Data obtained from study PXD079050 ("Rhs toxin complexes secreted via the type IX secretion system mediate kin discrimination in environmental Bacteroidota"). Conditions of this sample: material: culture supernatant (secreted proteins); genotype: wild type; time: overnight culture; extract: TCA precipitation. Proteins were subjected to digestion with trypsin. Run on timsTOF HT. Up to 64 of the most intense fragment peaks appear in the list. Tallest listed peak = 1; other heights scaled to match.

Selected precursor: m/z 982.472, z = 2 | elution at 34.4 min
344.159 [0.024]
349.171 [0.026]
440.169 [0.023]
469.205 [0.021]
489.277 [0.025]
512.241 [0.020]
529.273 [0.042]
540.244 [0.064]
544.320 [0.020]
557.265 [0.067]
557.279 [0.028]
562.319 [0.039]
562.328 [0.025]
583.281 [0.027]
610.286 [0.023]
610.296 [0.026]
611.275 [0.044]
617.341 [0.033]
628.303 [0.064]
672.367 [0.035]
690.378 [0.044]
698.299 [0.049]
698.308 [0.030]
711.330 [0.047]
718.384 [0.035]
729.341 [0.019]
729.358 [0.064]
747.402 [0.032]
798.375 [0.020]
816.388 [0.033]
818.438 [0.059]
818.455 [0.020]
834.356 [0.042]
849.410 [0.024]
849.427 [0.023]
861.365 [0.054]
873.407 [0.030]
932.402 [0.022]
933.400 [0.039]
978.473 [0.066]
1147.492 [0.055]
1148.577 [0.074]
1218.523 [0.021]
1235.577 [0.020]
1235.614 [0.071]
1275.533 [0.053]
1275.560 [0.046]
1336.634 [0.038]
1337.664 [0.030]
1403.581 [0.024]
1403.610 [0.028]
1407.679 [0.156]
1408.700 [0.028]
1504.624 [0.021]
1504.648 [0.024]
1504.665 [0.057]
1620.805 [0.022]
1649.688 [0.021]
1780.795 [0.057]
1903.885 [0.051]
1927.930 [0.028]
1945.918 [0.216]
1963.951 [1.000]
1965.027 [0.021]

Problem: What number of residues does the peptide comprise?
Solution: Peptide length = 20 residues.

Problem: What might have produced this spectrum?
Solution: ASNAGGVATSGLEMTQNSIR
Chance of being right: 99%

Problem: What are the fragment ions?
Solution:
344.159  b4
489.277  y4
529.273  a7
540.244  b7-NH3
557.265  b7
610.296  b8-H2O
611.275  b8-NH3
617.341  y5
628.303  b8
711.330  b9-H2O
718.384  y6
729.358  b9
798.375  b10-H2O
816.388  b10
849.427  y7
873.407  b11
978.473  y8
1148.577  y10
1235.614  y11
1336.634  y12
1407.679  y13
1620.805  y16
1963.951  parent